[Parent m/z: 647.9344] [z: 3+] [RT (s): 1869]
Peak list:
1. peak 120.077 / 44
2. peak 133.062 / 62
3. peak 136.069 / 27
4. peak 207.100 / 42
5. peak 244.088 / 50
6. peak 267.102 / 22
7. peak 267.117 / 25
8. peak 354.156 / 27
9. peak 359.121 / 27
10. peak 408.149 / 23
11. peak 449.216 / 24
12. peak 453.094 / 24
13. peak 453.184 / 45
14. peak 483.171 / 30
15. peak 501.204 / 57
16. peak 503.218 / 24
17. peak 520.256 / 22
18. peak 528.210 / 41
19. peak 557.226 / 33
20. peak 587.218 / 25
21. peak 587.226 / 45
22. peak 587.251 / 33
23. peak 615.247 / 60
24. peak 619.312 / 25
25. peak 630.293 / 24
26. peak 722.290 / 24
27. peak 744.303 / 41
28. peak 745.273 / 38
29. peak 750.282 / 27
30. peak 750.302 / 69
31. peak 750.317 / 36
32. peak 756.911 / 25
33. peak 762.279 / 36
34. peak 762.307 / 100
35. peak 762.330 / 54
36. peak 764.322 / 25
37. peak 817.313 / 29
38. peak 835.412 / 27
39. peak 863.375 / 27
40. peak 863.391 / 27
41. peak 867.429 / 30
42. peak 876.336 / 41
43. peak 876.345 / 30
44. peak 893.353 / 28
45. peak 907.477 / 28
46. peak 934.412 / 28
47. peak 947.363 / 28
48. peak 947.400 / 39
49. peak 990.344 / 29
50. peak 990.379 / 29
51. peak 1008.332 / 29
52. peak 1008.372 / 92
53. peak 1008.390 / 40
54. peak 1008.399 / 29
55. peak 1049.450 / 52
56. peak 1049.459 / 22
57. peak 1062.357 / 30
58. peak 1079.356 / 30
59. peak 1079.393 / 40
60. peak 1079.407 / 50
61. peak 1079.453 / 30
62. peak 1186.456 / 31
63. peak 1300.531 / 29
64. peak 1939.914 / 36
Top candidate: VDQDEYIADMFSHEEN (secure, 99%)
Mods: none | Formula: C82H116N20O33S | Monoisotopic mass: 1940.7734 Da | Share of listed intensity explained: 43% | Backbone bonds with an ion: 9 of 15 | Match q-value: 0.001 | Taxon: Homo sapiens | Measured neutral mass: 1940.781 Da
Ion assignments: 133.062 is y(1) | 244.088 is y(2)-H2O | 359.121 is DQD internal | 408.149 is DEY internal | 501.204 is FSHE internal | 528.210 is y(4) | 587.226 is b(5) | 615.247 is y(5) | 744.303 is y(6)-H2O | 745.273 is y(6)-NH3 | 750.302 is b(6) | 762.307 is y(6) | 863.375 is b(7) | 876.336 is y(7)-NH3 | 893.353 is y(7) | 934.412 is b(8) | 990.379 is y(8)-H2O | 1008.372 is y(8) | 1049.450 is b(9) | 1062.357 is y(9)-NH3 | 1079.407 is y(9)

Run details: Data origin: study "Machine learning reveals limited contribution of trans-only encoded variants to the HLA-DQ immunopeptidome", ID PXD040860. The material is from Homo sapiens. Recorded for this sample: run type: fraction series; strain: IHW09075; material: HLA-homozygous B lymphoblastoid cells; medium: RPMI with 15% fetal bovine serum and sodium pyruvate; extract: HLA-DQ-bound peptides (SPVL3 antibody affinity eluate); fraction: RP-HPLC fraction 23. Take into account that no protease digestion was applied to these peptides. The experiment used TripleTOF 5600 as its mass spectrometer.